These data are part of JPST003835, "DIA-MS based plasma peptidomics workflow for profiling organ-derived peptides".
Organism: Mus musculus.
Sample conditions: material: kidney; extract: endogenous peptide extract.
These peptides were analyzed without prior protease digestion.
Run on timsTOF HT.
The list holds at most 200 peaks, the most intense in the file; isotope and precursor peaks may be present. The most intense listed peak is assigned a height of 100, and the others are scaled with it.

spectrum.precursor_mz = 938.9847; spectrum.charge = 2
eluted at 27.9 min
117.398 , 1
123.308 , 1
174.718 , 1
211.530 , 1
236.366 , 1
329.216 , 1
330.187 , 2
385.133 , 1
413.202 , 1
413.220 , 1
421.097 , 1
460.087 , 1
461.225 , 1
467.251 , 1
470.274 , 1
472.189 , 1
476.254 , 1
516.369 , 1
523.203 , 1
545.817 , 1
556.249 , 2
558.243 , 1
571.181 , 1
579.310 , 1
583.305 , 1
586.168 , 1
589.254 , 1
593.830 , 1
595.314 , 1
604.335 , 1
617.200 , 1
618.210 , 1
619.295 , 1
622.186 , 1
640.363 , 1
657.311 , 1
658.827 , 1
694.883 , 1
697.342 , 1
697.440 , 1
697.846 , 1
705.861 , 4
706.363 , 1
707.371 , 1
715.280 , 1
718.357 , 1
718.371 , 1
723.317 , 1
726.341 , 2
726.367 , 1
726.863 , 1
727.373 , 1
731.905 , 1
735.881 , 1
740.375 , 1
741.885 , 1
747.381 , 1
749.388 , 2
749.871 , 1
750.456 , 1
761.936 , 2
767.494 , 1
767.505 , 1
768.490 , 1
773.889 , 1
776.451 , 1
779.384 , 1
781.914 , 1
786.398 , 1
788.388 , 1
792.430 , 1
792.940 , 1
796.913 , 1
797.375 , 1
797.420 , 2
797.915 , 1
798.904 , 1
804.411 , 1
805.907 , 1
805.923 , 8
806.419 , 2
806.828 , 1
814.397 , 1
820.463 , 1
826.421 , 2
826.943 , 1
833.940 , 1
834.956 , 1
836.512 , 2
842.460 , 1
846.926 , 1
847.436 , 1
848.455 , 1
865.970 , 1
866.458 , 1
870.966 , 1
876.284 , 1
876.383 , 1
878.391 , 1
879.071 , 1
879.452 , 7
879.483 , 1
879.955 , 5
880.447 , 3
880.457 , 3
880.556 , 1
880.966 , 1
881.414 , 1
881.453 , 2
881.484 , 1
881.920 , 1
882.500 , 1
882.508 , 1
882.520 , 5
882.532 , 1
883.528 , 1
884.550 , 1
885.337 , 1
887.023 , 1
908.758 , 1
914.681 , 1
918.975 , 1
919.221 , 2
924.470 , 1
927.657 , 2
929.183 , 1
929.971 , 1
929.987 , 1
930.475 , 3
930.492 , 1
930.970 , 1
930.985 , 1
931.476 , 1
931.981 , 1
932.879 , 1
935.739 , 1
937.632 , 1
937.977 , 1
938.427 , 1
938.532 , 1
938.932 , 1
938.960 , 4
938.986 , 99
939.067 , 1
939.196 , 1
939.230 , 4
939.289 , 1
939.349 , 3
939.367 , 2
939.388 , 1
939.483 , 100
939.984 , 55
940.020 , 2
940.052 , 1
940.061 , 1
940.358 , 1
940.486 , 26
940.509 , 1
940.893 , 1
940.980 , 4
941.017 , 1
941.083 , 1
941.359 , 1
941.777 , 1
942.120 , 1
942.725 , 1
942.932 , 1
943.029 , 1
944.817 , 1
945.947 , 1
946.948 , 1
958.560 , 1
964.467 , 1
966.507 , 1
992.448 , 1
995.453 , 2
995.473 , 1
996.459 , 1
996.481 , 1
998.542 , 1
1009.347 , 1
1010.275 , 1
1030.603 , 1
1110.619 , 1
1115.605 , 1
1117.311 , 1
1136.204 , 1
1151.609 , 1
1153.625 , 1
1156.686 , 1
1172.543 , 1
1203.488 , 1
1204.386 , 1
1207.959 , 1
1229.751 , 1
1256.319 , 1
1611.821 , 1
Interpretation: ALVKRQADGPDMQSLFT (0.90)
Chemical formula: C81H133N23O26S; Theoretical neutral mass: 1875.9513 Da; Mass error: +1.9 ppm; Share of listed intensity explained: 33%; Cleavages seen: 11 of 16; From protein: Apolipoprotein A-II (Apoa2, P09813); Residues: 19-35; Taxon: Mus musculus; Neutral mass: 1875.955 Da; Residues whose order the peaks leave open: A1-L2, K4-A7, P10-D11
Assignments: y4+ 467.251, b9++ 470.274, int(PDMQ) 472.189, int(QSLF) 476.254, y5+ 595.314, b13-NH3++ 697.342, b13-NH3++ iso1 697.846, b13++ 705.861, b13++ iso1 706.363, y6+ 726.341, b14-H2O++ 740.375, b14++ 749.388, b7-NH3+ 750.456, b7+ 767.494, b7+ iso1 768.490, y14-H2O++ 788.388, b15-H2O++ 796.913, y14++ 797.375, b15-NH3++ 797.420, b15-NH3++ iso1 797.915, b15++ 805.923, b15++ iso1 806.419, y15++ 846.926, b16++ 879.452, b16++ iso1 879.955, b16++ iso2 880.457, b16++ iso3 880.966, b8+ 882.520, b8+ iso1 883.528, precursor-H2O++ 929.971, precursor-NH3++ 930.475, precursor-NH3++ iso1 930.970, precursor-NH3++ iso2 931.476, precursor-NH3++ iso3 931.981, precursor++ 938.986, y9+ 995.453, y9+ iso1 996.459, b11+ 1151.609